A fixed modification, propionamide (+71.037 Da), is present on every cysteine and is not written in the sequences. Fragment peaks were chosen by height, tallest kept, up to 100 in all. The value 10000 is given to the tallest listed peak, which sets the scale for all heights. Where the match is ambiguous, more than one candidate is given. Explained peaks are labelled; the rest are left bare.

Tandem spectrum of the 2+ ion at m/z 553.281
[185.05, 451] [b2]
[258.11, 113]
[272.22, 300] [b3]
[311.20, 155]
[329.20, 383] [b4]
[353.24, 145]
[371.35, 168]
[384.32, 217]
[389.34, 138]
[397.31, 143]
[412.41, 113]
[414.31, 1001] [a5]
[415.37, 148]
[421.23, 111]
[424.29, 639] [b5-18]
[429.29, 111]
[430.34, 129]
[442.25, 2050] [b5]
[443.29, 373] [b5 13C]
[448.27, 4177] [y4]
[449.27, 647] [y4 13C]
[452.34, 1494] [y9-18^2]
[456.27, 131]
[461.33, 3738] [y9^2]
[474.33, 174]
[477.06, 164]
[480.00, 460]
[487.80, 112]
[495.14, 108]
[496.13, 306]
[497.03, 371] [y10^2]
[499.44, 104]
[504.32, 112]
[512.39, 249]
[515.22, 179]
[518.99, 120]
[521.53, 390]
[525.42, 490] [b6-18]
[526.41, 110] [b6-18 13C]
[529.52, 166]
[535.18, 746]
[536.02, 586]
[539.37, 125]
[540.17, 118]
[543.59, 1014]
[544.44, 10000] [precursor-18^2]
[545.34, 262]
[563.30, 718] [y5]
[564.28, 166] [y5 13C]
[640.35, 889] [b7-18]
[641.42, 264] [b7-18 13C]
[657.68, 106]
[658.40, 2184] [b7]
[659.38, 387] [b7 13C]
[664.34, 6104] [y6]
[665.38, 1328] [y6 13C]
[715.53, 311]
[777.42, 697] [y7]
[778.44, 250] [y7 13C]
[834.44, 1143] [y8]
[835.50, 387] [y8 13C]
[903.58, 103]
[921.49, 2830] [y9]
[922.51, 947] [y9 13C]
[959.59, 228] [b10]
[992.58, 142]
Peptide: LASGITDPGM(ox)K, high, 98%
Modifications: oxidation on M10
Intensity explained: 85%
Measured neutral mass: 1104.547 Da
Order not fixed by the main ion series: P8-M10

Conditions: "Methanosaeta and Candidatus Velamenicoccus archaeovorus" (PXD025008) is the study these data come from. Sample details: run type: fraction series; organism: Methanosaeta and Candidatus Velamenicoccus archaeovorus (enrichment culture); material: cells; medium: methanogenic medium with limonene as carbon source; extract: 10 000 S pellet (10kS cells); fraction: gel slice 02. Digest: trypsin. Peptides were fragmented with CID and the spectra were recorded on LTQ Orbitrap Velos. Expect fragment mass errors of up to 0.5 m/z.